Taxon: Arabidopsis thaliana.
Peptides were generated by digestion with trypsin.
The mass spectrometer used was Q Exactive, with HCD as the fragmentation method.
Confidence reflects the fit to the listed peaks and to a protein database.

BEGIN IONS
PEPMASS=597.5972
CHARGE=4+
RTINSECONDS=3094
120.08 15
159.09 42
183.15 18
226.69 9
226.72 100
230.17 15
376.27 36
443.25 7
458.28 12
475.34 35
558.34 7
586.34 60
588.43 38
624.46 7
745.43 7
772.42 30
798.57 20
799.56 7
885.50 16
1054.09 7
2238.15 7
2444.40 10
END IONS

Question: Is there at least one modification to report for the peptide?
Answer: Yes, it has a TMT 6/10/11-plex tag on the N-terminus, oxidation on M11 and a TMT 6/10/11-plex tag on K16.

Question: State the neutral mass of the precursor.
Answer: 2386.360 Da, the result of (m/z minus 1.00728) times 4.

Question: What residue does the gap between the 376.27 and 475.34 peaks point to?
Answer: For a gap of 99.07, the match is valine (V), with residue mass 99.07.

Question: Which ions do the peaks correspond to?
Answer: 376.27 -> y1 | 475.34 -> y2 | 588.43 -> y3 | 798.57 -> y5 | 458.28 -> b2 | 586.34 -> b3 | 772.42 -> b4 | 885.50 -> b5 | 558.34 -> a3 | 159.09 -> imm. W | 230.17 -> intact tag | 799.56 -> y5 iso1

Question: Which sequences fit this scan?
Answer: (tmt)-DIQWLQTITNM(ox)PILVK(tmt), high

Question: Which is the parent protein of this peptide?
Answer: Glycolate oxidase 2 (GLO2, Q9LRS0), residues 215 to 230 (other genes whose proteins hold it: 4).